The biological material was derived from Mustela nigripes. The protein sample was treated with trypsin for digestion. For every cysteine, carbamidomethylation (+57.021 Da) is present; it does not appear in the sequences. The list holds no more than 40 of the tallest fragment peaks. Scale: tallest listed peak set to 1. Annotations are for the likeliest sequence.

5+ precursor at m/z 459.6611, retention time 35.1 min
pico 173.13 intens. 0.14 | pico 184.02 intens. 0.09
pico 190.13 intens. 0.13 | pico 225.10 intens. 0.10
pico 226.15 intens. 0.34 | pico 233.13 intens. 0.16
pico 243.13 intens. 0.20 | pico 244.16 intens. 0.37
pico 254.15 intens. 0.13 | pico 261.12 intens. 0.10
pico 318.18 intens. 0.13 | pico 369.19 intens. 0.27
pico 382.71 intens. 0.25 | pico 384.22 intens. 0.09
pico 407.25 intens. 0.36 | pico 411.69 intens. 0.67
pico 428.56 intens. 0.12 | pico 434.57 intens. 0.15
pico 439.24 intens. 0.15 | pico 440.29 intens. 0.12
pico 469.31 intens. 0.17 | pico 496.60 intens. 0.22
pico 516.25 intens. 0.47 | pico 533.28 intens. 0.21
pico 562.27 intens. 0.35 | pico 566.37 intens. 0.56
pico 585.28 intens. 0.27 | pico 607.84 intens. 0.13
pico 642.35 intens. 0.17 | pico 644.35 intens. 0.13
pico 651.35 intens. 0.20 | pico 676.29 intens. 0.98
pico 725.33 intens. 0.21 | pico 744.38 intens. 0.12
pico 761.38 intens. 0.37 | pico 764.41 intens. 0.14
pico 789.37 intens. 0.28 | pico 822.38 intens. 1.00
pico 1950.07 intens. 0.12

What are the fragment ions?
y2 = 244.16, y4 = 469.31, y5 = 566.37, b3 = 407.25, b5++ = 318.18, b6 = 764.41, b6++ = 382.71, b7++ = 439.24, b10++ = 607.84, b11++ = 651.35, b11+++ = 434.57, b12++ = 744.38, b12+++ = 496.60, y2-H2O = 226.15, y11-NH3++ = 644.35, b11-H2O++ = 642.35

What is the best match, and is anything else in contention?
RLHIDEILSHSWLQPPKPK, 99%

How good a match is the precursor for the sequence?
The theoretical m/z is 459.6612, which gives an error of -0.2 ppm.

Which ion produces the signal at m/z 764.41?
The ion b6 accounts for m/z 764.41: the first 6 residues (RLHIDE), charge 1+.